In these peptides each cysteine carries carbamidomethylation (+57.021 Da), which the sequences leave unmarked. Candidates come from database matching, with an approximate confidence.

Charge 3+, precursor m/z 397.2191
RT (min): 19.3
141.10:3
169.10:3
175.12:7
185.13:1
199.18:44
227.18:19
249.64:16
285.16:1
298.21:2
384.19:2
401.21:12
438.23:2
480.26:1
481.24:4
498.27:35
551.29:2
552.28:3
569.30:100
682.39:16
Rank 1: APARGPAAPEPR, 90%
Chemical formula: C51H84N18O15
Bonds covered: 5 of 11
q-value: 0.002
Order not shown by the fragments: A1-P2, A3-A7, E10-P11
Fragment annotation: y1 (175.12), y3 (401.21), y4 (498.27), y4²⁺ (249.64), y5 (569.30), y5²⁺ (285.16), b2 (169.10), y3-NH3 (384.19), y4-H2O (480.26), y4-NH3 (481.24), y5-H2O (551.29), y5-NH3 (552.28), a2 (141.10)

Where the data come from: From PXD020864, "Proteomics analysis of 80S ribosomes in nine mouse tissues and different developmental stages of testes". Taxon: Mus musculus. The sample: material: brain; time: adult; extract: 80S ribosome (monosome) proteins. Proteins were proteolysed with trypsin. MS instrument: Orbitrap Fusion Lumos | fragmentation: HCD.